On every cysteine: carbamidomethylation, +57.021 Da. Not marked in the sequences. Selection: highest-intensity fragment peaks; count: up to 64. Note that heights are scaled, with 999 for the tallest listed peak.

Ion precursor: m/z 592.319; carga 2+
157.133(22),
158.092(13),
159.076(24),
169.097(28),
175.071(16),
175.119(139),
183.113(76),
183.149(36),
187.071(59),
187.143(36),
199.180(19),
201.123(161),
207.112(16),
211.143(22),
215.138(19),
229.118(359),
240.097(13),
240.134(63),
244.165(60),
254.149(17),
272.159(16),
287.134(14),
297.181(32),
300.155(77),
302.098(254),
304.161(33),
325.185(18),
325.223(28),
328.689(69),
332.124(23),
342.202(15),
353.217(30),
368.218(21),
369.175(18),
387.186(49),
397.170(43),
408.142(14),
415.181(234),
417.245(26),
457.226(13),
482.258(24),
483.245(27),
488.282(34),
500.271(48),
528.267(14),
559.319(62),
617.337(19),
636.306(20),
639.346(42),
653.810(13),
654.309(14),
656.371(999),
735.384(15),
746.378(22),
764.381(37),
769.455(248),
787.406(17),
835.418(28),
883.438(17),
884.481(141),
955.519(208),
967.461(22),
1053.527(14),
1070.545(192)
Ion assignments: y(1) 175.119; y(2) 304.161; y(3) 417.245; y(4) 488.282; y(5) 559.319; y(6) 656.371; y(6)++ 328.689; y(7) 769.455; y(8) 884.481; y(9) 955.519; y(10) 1070.545; b(2) 229.118; b(3) 300.155; b(4) 415.181; b(5) 528.267; y(1)-NH3 158.092; y(2)-NH3 287.134; y(6)-NH3 639.346; y(10)-NH3 1053.527; b(4)-H2O 397.170; a(2) 201.123; a(3) 272.159; a(4) 387.186; a(5) 500.271; DA-CO internal 159.076; PA internal 169.097; LP-CO internal 183.149; DA internal 187.071; LP internal 211.143; PAA internal 240.134; DAD internal 302.098; LPAA internal 353.217; PAAIE internal 482.258
Matches:
#1 IDADLPAAIER, high
PTMs: none; Molecular formula: C51H86N14O18; Intensity explained: 84%; Cleavages seen: 10 of 10; Protein: Peptidase, M20/M25/M40 family (SPO2597, Q5LQ96); Taxon: Ruegeria pomeroyi

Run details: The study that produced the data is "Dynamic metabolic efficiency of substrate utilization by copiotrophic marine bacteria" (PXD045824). Organisms in this study: Alteromonas macleodii and Ruegeria pomeroyi DSS-3. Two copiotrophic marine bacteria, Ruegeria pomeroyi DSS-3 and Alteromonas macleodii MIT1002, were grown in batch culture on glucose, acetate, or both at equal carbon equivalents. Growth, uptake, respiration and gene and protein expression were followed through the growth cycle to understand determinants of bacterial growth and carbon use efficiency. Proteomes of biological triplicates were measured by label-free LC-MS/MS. Recorded for this sample: strain: DSS-3; material: cells; medium: acetate. Protease used: trypsin. Spectra from Orbitrap Fusion.